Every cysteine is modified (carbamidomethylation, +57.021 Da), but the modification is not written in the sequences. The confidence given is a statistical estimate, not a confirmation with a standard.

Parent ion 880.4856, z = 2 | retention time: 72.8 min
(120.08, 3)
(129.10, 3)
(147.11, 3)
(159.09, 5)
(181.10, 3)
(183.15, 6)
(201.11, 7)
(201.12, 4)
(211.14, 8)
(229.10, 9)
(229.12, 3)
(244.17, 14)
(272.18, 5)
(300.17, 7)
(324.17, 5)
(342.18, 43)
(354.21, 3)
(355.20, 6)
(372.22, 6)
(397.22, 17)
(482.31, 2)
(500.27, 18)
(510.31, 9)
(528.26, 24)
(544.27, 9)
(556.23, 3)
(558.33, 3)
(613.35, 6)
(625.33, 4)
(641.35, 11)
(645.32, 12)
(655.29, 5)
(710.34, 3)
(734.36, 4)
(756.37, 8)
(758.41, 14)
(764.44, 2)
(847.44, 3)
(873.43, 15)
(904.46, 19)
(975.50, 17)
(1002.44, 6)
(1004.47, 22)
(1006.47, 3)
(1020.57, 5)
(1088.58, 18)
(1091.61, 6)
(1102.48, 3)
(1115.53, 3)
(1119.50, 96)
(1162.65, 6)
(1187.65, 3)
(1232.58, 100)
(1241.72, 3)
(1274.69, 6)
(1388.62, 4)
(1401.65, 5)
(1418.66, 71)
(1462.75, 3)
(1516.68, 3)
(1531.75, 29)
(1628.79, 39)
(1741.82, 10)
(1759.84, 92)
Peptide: LAINDAAAFTELVNVAK
Posterior probability: 0.60
Ion assignments:
120.08 immonium F
129.10 y1-H2O
147.11 y1
201.12 y2-NH3
1020.57 y9
1091.61 y10
1162.65 y11
1462.75 y14

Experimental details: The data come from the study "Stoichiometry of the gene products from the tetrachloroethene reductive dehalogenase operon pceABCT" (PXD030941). Proteolysis: trypsin. The spectra were recorded on Orbitrap Exploris 480.